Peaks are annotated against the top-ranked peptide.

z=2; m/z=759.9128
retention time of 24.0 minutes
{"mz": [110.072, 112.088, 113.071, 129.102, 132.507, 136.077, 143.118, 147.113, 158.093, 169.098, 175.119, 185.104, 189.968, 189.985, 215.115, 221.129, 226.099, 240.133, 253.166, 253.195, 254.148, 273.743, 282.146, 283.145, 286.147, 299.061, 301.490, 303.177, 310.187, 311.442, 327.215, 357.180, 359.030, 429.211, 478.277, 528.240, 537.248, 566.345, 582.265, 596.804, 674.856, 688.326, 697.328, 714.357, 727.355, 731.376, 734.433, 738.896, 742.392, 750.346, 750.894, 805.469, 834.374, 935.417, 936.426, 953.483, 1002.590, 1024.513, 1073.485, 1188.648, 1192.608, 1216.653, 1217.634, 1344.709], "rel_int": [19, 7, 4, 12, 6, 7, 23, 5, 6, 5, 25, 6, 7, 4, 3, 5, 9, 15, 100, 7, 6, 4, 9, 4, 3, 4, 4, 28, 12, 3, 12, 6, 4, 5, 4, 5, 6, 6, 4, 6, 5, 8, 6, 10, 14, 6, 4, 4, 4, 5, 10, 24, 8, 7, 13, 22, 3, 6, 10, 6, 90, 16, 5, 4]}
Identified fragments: y_1 +R (175.119), y_3 +AG (303.177), y_8 (714.357), y_11 +PAA (953.483), y_12 +A (1024.513), y_14 +PA (1192.608), y_14^2 (596.804), y_15^2 +R (674.856), b_2 +(cam)-IR (327.215), b_5 +PAA (566.345), b_7 +PA (734.433), b_8 +A (805.469), b_13 (1216.653), b_15 +AG (1344.709), y_1-NH3 (158.093), y_2-NH3 (215.115), y_3-NH3 (286.147), y_8-NH3 (697.328), b_2-NH3 (310.187), b_4-NH3 (478.277), a_1 (143.118), a_13 (1188.648), p-H2O^2 (750.894), internal PA (169.098), internal PAA (240.133), R-NH3 immonium (112.088)
Top hit: (cam)-IRPAAPAAPGAGEAGR
Confidence: 0.80
Observed mass: 1517.811 Da

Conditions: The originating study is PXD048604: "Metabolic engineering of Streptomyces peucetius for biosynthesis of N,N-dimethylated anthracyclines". The material is from Streptomyces peucetius subsp. caesius. The enzyme used for digestion was trypsin. Fragmentation: HCD; instrument: Q Exactive HF.